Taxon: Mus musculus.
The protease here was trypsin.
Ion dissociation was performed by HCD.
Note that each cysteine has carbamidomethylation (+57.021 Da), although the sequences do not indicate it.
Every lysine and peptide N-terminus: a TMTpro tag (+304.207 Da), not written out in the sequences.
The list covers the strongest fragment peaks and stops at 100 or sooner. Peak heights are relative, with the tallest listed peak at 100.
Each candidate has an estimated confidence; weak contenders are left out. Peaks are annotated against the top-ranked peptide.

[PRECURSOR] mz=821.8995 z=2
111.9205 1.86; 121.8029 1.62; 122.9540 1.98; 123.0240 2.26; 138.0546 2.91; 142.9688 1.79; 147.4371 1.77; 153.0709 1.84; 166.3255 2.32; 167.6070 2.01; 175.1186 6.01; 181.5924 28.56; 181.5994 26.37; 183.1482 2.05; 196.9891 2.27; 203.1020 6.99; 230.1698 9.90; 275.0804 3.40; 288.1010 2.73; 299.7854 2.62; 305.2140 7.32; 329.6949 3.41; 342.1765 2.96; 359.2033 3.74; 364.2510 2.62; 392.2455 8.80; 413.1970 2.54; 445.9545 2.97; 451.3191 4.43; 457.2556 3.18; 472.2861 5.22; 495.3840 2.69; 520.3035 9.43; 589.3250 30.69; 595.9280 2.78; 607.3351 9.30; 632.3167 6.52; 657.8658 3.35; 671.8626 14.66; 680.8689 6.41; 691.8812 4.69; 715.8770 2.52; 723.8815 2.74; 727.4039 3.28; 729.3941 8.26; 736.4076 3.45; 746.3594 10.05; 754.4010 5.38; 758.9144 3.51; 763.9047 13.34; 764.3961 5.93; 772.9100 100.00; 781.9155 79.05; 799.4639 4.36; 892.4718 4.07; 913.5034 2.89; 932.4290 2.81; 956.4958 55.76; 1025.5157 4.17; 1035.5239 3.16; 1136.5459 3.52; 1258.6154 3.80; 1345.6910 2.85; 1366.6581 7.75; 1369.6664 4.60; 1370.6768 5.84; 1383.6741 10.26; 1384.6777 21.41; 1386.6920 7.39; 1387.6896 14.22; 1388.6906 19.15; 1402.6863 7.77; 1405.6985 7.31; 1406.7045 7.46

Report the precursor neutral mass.
1641.784 Da, from (m/z − 1.00728) × 2.

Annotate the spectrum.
[(203.1020, "y2"), (359.2033, "y3"), (472.2861, "y4"), (632.3167, "y5"), (746.3594, "y6"), (956.4958, "y8"), (392.2455, "b1"), (520.3035, "b2"), (342.1765, "y3-NH3"), (1025.5157, "y9-H3PO4"), (589.3250, "b3-H3PO4"), (799.4639, "b5-H3PO4"), (913.5034, "b6-H3PO4"), (671.8626, "b9-H3PO4(2+)"), (364.2510, "a1"), (772.9100, "precursor-H3PO4(2+)"), (754.4010, "PINCIR internal"), (305.2140, "intact tag")]

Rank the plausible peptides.
SQS[Phospho]PINCIRPS
Confidence: 99%
Also possible: none found

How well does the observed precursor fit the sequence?
Calculation gives m/z 821.9008, hence an error of -1.6 ppm.

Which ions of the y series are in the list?
y2, y3, y4, y5, y6 and y8.

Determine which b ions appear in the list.
b1 and b2.